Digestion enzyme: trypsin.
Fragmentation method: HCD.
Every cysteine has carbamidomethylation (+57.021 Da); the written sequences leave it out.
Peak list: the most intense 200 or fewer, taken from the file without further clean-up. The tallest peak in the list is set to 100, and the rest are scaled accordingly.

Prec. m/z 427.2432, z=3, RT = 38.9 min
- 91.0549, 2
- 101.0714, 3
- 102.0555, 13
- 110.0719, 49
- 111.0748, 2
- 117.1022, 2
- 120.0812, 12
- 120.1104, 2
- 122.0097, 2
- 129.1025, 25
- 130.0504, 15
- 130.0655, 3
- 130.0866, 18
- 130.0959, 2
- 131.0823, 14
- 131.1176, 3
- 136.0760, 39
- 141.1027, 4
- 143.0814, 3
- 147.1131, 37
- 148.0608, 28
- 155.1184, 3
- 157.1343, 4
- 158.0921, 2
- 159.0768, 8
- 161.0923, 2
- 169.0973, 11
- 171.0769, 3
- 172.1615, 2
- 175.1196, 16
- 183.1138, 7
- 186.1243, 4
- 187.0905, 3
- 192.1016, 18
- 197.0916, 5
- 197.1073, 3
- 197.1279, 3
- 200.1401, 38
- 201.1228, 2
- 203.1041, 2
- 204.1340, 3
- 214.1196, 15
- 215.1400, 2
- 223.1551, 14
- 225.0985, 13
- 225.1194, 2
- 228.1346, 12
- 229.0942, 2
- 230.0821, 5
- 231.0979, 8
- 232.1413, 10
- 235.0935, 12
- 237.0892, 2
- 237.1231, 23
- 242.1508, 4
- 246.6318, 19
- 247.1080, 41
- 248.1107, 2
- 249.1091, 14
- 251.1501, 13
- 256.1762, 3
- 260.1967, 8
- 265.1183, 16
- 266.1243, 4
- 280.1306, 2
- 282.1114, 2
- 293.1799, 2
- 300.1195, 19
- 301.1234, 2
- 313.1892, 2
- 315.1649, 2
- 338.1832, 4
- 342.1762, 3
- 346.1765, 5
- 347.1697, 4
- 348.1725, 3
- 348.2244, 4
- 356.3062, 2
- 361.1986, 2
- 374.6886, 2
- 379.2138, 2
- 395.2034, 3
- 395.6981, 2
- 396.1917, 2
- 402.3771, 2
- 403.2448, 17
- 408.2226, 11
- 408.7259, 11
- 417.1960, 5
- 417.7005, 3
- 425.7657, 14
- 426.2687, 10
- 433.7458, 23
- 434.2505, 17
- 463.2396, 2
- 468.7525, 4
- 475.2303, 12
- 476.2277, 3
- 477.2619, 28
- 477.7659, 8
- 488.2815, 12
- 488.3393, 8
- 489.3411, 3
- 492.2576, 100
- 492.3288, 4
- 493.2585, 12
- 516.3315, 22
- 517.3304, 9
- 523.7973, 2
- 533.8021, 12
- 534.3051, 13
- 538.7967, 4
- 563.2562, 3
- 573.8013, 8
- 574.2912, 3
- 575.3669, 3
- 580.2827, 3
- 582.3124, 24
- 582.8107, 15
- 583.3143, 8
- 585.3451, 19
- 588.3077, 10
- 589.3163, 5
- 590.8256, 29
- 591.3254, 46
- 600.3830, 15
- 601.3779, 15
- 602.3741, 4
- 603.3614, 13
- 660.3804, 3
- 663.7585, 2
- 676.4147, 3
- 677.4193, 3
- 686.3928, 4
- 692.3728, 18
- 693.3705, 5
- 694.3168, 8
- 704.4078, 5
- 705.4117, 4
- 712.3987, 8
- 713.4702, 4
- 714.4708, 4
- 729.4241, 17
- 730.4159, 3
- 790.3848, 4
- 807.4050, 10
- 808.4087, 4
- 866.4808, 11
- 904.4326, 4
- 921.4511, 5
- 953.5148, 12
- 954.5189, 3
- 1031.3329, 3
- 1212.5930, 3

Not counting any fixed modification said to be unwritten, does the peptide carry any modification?
Nope.

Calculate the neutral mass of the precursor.
1278.708 Da, obtained as 3 × (m/z − 1.00728).

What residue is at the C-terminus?
Lysine, K.

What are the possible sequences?
VNLSHQLNNIK
Estimated confidence: 0.99
Close rivals: none found

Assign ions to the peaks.
101.0714 Imm-Q, 110.0719 Imm-H, 111.0748 Imm-H isotope, 129.1025 y1-H2O, 130.0866 y1-NH3, 147.1131 y1, 186.1243 a2, 197.0916 b2-NH3, 214.1196 b2, 260.1967 y2, 315.1649 NLS internal, 338.1832 LSH internal, 342.1762 LNN internal, 433.7458 y7²⁺, 434.2505 y7²⁺ isotope, 468.7525 y8-NH3²⁺, 477.2619 y8²⁺, 477.7659 y8²⁺ isotope, 488.2815 y4, 533.8021 y9²⁺, 534.3051 y9²⁺ isotope, 582.3124 y10-NH3²⁺, 582.8107 y10-NH3²⁺ isotope, 583.3143 y10-NH3²⁺ 2nd isotope, 590.8256 y10²⁺, 712.3987 y6-NH3, 729.4241 y6, 866.4808 y7, 953.5148 y8, 954.5189 y8 isotope

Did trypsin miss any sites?
There are none.

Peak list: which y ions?
y1, y2, y4, y6, y7, y8, y9 and y10.

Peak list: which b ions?
b2.